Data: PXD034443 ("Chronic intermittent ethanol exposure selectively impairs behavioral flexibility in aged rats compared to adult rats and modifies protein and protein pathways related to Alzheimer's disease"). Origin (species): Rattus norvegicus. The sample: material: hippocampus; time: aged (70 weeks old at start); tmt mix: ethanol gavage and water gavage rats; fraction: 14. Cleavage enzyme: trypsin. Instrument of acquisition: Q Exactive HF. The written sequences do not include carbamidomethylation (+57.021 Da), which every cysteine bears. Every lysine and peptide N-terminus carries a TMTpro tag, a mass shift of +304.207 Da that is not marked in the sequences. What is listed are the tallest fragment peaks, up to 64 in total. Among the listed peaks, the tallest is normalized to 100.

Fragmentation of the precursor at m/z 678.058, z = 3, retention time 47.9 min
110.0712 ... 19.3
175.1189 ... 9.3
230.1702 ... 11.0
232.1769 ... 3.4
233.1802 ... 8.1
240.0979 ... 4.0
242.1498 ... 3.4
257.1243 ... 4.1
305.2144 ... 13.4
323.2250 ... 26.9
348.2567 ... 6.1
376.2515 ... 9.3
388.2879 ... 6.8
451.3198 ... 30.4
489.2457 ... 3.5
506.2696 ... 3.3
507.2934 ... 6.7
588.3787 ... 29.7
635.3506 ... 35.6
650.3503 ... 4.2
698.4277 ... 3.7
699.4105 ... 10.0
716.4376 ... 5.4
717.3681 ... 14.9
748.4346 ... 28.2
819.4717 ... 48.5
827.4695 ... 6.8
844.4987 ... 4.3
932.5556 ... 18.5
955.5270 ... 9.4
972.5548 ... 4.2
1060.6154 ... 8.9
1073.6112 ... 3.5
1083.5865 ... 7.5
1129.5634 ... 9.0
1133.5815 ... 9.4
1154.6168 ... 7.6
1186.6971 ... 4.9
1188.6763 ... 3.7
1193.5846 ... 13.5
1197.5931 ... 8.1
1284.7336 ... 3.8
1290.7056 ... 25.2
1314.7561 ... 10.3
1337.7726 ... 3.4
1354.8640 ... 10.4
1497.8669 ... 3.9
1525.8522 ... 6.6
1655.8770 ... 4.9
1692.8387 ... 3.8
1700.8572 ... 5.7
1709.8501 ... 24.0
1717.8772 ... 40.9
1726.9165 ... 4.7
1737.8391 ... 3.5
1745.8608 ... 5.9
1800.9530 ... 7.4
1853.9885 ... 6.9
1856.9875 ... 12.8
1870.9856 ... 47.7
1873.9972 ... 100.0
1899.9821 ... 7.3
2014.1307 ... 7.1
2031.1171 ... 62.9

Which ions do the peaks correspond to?
* 451.3198 = y1+
* 588.3787 = y2+
* 716.4376 = y3+
* 844.4987 = y4+
* 972.5548 = y5+
* 1284.7336 = y8+
* 699.4105 = y9++
* 376.2515 = b1+
* 507.2934 = b2+
* 635.3506 = b3+
* 748.4346 = b4+
* 819.4717 = b5+
* 932.5556 = b6+
* 1060.6154 = b7+
* 1188.6763 = b8+
* 698.4277 = y3-H2O+
* 827.4695 = y4-NH3+
* 955.5270 = y5-NH3+
* 1083.5865 = y6-NH3+
* 348.2567 = a1+
* 110.0712 = imm. H
* 305.2144 = cleaved tag

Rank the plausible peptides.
{"AMQLALQQQQHK": 0.99}

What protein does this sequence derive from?
Non-lysosomal glucosylceramidase (Gba2, Q5M868), residues 876 to 887.